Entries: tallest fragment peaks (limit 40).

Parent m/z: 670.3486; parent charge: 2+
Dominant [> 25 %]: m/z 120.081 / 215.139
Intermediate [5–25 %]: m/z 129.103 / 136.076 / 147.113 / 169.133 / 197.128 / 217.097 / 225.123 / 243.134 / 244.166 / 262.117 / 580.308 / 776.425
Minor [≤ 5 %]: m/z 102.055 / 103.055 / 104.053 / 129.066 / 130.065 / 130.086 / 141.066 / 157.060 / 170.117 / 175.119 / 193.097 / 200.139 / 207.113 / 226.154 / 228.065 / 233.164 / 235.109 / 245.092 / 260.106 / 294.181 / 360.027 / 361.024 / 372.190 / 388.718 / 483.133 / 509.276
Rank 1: ELFSSPVANTFK (0.99)
Modifications: none; Molecular formula: C62H94N14O19; Error: +0.5 ppm; Matched intensity: 74%; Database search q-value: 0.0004; Protein: Undecaprenyl-diphosphatase (uppP, A0A0B6AIL9); Position in protein: 40-51; Protein's organism: Priestia megaterium; Precursor neutral mass: 1338.683 Da; Stretches of unproven order: E1-L2, F3-S5, P6-V7, N9-T10
Ions assigned:
102.055	a1
120.081	imm. F
129.103	y1-H2O
130.086	y1-NH3
147.113	y1
169.133	internal PV-CO
197.128	internal PV
207.113	internal FS-CO
215.139	a2
217.097	internal FS-H2O
225.123	b2-H2O
235.109	internal FS
243.134	b2
294.181	y2
372.190	b3-H2O
388.718	y7++
509.276	y4
580.308	y5
776.425	y7

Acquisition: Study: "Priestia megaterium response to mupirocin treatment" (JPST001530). The biological material was derived from Priestia megaterium NBRC 15308 = ATCC 14581. Digestion protease: trypsin. The instrument used was Q Exactive.